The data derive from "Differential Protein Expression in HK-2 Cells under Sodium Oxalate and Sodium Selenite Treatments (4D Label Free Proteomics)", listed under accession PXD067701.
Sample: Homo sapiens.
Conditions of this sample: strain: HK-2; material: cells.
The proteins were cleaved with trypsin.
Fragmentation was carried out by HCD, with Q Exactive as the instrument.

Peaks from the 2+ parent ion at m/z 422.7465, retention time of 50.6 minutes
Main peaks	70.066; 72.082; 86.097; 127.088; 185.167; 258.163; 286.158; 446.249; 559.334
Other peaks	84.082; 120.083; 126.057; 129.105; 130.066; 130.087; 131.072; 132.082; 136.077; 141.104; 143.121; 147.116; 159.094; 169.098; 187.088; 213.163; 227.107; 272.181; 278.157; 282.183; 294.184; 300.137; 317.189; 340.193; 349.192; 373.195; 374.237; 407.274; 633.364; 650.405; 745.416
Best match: VWLPAMK
Confidence in the match: 99%
Molecular formula: C41H65N9O8S
Theoretical neutral mass: 843.4677 Da
Mass error: +12.7 ppm
Matched intensity: 67%
Backbone bonds with an ion: 6 of 6
Protein's organism: Homo sapiens
Cleavage: one end was not made by the enzyme
Matched peaks:
147.116	y1
278.157	y2
349.192	y3
446.249	y4
559.334	y5
745.416	y6
286.158	b2
129.105	y1-H2O
130.087	y1-NH3
258.163	a2
141.104	PA-CO internal
169.098	PA internal
282.183	LPA internal
70.066	immonium P
72.082	immonium V
84.082	immonium K-NH3
86.097	immonium L/I
159.094	immonium W